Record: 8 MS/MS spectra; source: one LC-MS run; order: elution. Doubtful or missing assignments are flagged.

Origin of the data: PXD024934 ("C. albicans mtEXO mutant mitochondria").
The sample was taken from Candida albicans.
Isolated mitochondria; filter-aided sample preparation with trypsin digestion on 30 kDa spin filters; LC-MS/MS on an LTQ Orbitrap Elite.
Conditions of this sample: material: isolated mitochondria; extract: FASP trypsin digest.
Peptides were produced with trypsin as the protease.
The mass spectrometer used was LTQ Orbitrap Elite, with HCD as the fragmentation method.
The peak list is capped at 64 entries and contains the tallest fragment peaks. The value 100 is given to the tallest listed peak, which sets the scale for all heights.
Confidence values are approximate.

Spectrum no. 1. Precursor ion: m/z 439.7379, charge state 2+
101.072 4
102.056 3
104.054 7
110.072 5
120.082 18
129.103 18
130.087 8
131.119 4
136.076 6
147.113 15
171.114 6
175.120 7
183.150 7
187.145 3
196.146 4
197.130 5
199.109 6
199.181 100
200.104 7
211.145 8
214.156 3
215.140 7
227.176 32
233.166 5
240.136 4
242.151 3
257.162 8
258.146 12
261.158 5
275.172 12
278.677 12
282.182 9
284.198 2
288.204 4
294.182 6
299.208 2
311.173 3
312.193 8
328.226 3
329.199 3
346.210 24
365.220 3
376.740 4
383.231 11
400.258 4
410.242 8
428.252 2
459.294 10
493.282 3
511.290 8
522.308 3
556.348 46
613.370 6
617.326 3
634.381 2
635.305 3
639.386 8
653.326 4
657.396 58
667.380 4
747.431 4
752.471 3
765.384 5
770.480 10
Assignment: LIEFDNK, low, 60%
Fragment matches:
m/z 102.056: immonium E
m/z 120.082: immonium F
m/z 129.103: y1-H2O
m/z 130.087: y1-NH3
m/z 147.113: y1
m/z 199.181: a2
m/z 227.176: b2
m/z 261.158: y2
m/z 328.226: a3
m/z 765.384: y6

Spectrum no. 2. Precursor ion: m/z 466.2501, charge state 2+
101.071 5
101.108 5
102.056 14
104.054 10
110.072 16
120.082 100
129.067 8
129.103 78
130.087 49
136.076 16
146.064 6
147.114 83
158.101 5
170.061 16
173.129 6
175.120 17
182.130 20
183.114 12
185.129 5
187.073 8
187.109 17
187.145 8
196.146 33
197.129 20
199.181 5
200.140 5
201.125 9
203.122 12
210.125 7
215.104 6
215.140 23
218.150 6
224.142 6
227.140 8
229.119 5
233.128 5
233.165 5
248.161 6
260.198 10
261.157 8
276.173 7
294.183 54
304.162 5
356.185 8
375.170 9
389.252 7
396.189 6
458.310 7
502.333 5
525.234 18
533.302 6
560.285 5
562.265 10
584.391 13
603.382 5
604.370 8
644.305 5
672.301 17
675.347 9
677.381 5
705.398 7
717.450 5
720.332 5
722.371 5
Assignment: not identified

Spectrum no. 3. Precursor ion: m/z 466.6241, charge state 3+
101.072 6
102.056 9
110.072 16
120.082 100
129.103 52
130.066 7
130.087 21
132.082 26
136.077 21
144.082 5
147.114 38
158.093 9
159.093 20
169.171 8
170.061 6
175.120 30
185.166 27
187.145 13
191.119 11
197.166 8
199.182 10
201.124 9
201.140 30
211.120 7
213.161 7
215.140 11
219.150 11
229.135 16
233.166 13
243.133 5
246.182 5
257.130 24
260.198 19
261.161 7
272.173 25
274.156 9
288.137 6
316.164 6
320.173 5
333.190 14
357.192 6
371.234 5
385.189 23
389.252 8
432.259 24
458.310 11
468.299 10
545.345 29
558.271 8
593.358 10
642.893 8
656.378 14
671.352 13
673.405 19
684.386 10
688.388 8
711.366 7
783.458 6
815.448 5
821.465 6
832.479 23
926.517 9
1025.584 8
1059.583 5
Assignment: IVARPPYVIELK, moderate, 80%
Fragment matches:
m/z 102.056: immonium E
m/z 129.103: y1-H2O
m/z 130.087: y1-NH3
m/z 136.077: immonium Y
m/z 147.114: y1
m/z 185.166: a2
m/z 213.161: b2
m/z 260.198: y2
m/z 371.234: y3-H2O
m/z 593.358: y10(2+)
m/z 642.893: y11(2+)

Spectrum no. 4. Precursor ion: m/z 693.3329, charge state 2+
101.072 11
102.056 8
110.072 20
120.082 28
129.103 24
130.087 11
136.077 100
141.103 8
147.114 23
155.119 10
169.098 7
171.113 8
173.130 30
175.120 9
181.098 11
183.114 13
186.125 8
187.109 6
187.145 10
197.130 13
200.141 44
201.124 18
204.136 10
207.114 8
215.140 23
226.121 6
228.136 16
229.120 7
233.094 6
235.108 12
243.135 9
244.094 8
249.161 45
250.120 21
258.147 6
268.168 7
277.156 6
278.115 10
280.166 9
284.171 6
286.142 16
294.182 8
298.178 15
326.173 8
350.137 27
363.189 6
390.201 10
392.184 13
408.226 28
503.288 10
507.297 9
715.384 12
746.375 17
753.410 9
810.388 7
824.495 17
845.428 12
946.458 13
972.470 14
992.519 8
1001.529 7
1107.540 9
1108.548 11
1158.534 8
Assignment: NLNSFEQC(+57.02)FVK, low, 40%
Fragment matches:
m/z 101.072: immonium Q
m/z 102.056: immonium E
m/z 120.082: immonium F
m/z 129.103: y1-H2O
m/z 130.087: y1-NH3
m/z 147.114: y1
m/z 200.141: a2
m/z 228.136: b2
m/z 810.388: y6
m/z 1158.534: y9

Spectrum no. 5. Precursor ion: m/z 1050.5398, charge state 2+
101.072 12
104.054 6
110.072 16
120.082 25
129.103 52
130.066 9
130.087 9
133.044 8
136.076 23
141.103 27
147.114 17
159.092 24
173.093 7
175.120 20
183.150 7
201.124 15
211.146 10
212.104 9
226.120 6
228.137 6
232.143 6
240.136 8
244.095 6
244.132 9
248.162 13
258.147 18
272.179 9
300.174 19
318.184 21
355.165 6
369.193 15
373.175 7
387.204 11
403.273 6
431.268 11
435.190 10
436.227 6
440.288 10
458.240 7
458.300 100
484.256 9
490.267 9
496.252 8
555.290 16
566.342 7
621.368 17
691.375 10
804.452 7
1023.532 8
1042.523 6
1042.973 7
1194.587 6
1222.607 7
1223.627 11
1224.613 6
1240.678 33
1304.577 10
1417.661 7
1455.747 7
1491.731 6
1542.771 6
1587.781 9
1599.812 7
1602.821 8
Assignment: IDKYGDTIFNELSLTDQK, low, 60%
Fragment matches:
m/z 101.072: immonium Q
m/z 120.082: immonium F
m/z 129.103: y1-H2O
m/z 130.087: y1-NH3
m/z 136.076: immonium Y
m/z 147.114: y1
m/z 201.124: a2
m/z 258.147: y2-NH3
m/z 373.175: y3-NH3
m/z 691.375: y6
m/z 804.452: y7
m/z 1194.587: y10

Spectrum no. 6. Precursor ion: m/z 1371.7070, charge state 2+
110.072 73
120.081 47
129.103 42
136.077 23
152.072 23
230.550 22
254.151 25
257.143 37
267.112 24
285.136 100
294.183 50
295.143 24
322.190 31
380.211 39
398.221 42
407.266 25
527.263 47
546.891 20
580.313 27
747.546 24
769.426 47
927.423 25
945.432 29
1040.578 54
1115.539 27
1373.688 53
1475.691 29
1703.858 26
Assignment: none found

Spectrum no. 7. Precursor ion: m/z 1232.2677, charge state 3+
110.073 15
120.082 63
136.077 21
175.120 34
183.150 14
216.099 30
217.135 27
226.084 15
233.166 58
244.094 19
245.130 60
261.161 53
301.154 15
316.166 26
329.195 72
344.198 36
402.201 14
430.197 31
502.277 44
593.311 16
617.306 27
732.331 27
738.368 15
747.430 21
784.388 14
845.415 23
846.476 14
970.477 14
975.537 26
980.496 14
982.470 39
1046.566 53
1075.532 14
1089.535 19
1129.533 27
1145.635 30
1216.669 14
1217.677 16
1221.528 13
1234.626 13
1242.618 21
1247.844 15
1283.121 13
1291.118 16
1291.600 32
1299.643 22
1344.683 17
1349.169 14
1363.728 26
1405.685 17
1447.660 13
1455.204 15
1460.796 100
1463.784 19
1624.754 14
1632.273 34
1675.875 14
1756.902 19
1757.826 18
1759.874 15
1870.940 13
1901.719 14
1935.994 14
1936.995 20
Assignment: no peptide assigned

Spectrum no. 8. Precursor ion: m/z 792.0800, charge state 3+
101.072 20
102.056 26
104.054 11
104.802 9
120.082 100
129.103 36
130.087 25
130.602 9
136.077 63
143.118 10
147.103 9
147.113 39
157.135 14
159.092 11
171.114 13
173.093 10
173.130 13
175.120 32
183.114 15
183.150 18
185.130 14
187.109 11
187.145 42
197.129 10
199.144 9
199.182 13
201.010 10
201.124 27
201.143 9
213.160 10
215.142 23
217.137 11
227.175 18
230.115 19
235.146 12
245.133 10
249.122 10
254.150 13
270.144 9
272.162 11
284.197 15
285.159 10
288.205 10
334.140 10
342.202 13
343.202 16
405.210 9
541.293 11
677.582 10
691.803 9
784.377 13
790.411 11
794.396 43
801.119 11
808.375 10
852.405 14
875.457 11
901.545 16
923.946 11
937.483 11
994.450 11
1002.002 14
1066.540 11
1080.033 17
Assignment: no peptide assigned